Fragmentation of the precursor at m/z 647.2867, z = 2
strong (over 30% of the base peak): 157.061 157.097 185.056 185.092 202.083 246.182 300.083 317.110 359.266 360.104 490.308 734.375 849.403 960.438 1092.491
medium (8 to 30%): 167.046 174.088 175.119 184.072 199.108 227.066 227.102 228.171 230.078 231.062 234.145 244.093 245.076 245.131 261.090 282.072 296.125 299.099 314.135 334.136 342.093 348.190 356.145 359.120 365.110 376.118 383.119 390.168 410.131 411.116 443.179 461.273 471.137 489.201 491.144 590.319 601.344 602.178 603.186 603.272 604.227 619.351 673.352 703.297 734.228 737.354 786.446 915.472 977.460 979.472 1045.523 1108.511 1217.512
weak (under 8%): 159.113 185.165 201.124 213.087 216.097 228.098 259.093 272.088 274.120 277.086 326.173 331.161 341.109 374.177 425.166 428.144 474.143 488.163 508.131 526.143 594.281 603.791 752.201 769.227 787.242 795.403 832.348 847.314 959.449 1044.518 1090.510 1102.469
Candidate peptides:
#1 SNDENDEMLVK: almost certain
Modifications: none
Share of listed intensity explained: 44%
Bond coverage: 7 of 10
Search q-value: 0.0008
Order taken from the database: S1-N2, E4-N5, V10-K11
Fragment ions:
202.083,b2
246.182,y2
317.110,b3
1092.491,y9
185.056,b2-17
300.083,b3-17
359.266,y3
734.375,y6
960.438,y8-17
490.308,y4
299.099,b3-18
619.351,y5
977.460,y8
376.118,internal-DEM
174.088,a2
601.344,y5-18
489.201,internal-DEML
184.072,b2-18
228.171,y2-18
359.120,internal-NDE
959.449,y8-18
341.109,internal-NDE-18
488.163,internal-ENDE
374.177,internal-EML
787.242,b7-17
428.144,b4-18

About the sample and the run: Digestion: trypsin. MS instrument: Q Exactive.